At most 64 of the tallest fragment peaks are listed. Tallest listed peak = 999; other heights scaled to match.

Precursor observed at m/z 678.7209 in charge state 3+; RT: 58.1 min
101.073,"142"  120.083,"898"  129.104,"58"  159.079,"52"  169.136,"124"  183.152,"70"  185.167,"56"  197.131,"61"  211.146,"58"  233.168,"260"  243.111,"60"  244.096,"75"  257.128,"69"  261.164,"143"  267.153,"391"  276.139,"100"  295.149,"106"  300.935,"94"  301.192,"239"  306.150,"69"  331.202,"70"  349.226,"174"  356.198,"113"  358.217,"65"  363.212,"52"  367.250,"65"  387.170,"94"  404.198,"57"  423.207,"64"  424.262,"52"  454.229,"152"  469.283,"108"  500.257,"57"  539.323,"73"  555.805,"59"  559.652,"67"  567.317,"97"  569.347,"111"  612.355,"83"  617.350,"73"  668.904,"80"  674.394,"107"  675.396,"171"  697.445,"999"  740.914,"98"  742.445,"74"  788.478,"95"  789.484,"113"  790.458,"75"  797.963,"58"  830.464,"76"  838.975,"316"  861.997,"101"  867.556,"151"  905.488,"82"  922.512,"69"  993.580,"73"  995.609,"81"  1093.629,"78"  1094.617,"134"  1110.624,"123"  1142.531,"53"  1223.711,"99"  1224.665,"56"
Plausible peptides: {"FFQQFLLDQGIPLRPSK": 0.99}
PTMs: none
Precursor error: +15.2 ppm
Share of listed intensity explained: 59%
Bond coverage: 10 of 16
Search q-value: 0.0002
Precursor neutral mass: 2033.141 Da
Explained peaks:
| m/z | ion |
|---|---|
| 101.07 | imm(Q) |
| 120.08 | imm(F) |
| 129.10 | y1-H2O |
| 183.15 | internal-IP-CO |
| 211.15 | internal-IP |
| 233.17 | internal-FL-CO |
| 244.10 | internal-DQ |
| 257.13 | internal-QQ |
| 261.16 | internal-FL |
| 267.15 | a2 |
| 276.14 | internal-FQ |
| 295.15 | b2 |
| 331.20 | y3 |
| 349.23 | y6 2+ |
| 367.25 | internal-PLR |
| 404.20 | internal-FQQ |
| 423.21 | b3 |
| 469.28 | y4-H2O |
| 612.36 | y11 2+ |
| 668.90 | y12 2+ |
| 697.45 | y6 |
| 742.45 | y13 2+ |
| 797.96 | y14-NH3 2+ |
| 862.00 | y15-NH3 2+ |
| 867.56 | y8 |
| 995.61 | y9 |
| 1093.63 | y10-NH3 |
| 1110.62 | y10 |
| 1223.71 | y11 |

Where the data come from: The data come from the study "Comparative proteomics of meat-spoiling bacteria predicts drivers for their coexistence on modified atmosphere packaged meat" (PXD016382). Recorded for this sample: material: bacterial cells; medium: meat simulation medium; time: exponential growth phase. Digestion protease: trypsin. Instrument used: Q Exactive HF-X. Fragmentation used: HCD.